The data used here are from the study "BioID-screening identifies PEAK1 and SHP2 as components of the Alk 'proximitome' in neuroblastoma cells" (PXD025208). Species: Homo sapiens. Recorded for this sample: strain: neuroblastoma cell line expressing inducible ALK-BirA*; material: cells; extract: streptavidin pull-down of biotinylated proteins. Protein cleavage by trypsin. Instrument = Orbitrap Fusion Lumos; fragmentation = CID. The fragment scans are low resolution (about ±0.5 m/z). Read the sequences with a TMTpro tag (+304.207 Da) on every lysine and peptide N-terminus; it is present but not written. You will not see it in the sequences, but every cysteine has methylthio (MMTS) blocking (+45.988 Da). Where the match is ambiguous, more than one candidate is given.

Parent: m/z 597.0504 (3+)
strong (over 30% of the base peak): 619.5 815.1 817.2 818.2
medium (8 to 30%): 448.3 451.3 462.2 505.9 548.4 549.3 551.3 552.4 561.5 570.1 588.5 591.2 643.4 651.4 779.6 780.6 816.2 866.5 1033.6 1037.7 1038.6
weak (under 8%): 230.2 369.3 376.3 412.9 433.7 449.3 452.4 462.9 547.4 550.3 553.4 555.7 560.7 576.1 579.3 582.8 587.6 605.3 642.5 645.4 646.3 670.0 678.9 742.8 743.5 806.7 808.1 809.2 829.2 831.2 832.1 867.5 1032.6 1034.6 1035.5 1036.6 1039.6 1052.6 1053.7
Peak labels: 369.3 [b1++], 433.7 [y5++], 451.3 [y1+], 452.4 [y1+ iso1], 462.2 [b3++], 505.9 [b4++], 552.4 [y2+], 553.4 [y2+ iso1], 570.1 [b5++], 591.2 [p-H2O+++], 619.5 [b6++], 651.4 [y3+], 670.0 [b7++], 779.6 [y4+], 866.5 [y5+], 867.5 [y5+ iso1], 1052.6 [y7+]
Proposed sequence: KSVSQVTK (confident, 99%)
Monoisotopic mass: 1788.1291 Da
Cleavages seen: 6 of 7
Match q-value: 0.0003
Measured neutral mass: 1788.129 Da
Stretches of unproven order: S2-V3